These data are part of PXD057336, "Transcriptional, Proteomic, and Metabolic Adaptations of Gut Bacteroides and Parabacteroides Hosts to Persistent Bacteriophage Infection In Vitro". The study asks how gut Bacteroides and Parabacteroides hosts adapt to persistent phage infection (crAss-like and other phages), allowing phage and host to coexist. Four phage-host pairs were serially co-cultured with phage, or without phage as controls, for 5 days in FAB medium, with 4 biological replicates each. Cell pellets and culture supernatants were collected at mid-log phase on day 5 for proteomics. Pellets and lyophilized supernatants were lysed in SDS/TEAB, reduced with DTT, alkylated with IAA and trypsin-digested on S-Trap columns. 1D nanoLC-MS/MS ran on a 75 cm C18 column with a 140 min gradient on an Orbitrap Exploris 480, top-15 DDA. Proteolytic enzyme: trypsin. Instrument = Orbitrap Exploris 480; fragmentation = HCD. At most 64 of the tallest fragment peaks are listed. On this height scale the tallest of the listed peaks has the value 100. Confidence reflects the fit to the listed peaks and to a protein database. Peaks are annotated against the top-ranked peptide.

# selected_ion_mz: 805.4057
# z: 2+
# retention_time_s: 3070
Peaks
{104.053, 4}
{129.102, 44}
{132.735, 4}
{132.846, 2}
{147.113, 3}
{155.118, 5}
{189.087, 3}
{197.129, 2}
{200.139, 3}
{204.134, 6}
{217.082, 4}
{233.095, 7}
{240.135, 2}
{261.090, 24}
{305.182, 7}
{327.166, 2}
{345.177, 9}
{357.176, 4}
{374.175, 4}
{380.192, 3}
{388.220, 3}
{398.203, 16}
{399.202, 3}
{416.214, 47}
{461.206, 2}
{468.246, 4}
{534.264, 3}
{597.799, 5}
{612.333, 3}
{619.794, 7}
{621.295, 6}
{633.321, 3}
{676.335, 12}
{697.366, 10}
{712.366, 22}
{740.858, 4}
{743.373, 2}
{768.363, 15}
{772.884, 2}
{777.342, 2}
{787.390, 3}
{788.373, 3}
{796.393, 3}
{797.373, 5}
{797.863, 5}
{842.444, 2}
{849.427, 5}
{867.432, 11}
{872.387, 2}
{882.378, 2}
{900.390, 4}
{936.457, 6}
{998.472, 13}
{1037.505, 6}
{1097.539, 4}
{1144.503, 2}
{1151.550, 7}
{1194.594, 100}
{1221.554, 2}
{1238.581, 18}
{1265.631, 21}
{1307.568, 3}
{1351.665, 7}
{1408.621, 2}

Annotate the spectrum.
imm(M) = 104.053, a2 = 189.087, int. PV = 197.129, int. KA = 200.139, b2 = 217.082, b3-H2O = 327.166, b3 = 345.177, a4 = 388.220, b4-H2O = 398.203, b4 = 416.214, y5 = 534.264, y11++ = 597.799, b6 = 612.333, y6 = 621.295, y12++ = 633.321, y13++ = 697.366, b7 = 743.373, y7 = 768.363, p-H2O++ = 796.393, b8 = 842.444, y8-H2O = 849.427, y8 = 867.432, y9 = 998.472, y10 = 1097.539, y11 = 1194.594, y12 = 1265.631

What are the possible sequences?
SEKAPVMVFSGTNSR - confident
Probably co-isolated: MEISNTSHPFYTGK/2 at m/z 806.38, with y1 = 147.113, y2 = 204.134, b2 = 261.090, y3 = 305.182, b3 = 374.175, b4 = 461.206, y4 = 468.246, y6 = 712.366, b8 = 900.390, y8 = 936.457, y9 = 1037.505, b10 = 1144.503, y10 = 1151.550, y11 = 1238.581, b11 = 1307.568, y12 = 1351.665, b12 = 1408.621